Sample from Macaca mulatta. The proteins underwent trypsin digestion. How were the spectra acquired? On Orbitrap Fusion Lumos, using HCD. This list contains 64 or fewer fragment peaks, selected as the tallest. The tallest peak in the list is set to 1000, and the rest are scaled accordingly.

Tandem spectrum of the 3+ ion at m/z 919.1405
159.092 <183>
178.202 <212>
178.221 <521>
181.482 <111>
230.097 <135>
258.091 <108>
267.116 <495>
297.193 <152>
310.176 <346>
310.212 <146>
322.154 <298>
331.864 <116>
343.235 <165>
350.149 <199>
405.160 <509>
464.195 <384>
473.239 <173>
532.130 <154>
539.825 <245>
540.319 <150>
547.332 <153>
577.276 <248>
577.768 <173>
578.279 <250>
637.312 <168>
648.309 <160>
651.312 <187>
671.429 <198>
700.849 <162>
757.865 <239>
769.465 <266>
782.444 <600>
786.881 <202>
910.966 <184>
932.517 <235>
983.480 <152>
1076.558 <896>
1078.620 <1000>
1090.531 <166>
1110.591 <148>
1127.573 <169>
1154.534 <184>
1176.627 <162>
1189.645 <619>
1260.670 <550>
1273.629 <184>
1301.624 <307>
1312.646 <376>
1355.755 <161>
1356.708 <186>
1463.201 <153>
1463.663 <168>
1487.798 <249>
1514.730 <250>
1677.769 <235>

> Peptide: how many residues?
Length: 23 residues.

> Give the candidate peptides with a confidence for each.
C[+57.0215]PFPLRPDNGFVNYPAKPVLYYK
Confidence in the match: 0.99

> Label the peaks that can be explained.
310.176 y(2) +YK, 473.239 y(3) +Y, 782.444 y(6) +PVL, 1078.620 y(9) +PAK, 539.825 y(9)(2+), 1355.755 y(11) +NY, 258.091 b(2) +C[+57.0215]P, 405.160 b(3) +F, 983.480 b(8), 1154.534 b(10) +NG, 577.768 b(10)(2+), 1301.624 b(11) +F, 651.312 b(11)(2+), 700.849 b(12)(2+) +V, 1514.730 b(13) +N, 757.865 b(13)(2+), 1677.769 b(14) +Y, 1076.558 b(19)-H2O(2+), 230.097 a(2), 297.193 internal PAK, 310.212 internal PVL

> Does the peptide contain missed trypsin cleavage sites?
It has none.

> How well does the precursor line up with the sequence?
Error +0.2 ppm vs. calculated m/z 919.1403.

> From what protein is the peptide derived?
Beta-2-glycoprotein 1 (APOH, F6UM69), residues 231 to 253 (not unique: other genes encoding it, 1).

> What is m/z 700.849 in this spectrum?
The peak at m/z 700.849 is assigned to b(12)(2+), which represents the first 12 residues (CPFPLRPDNGFV), charge 2+.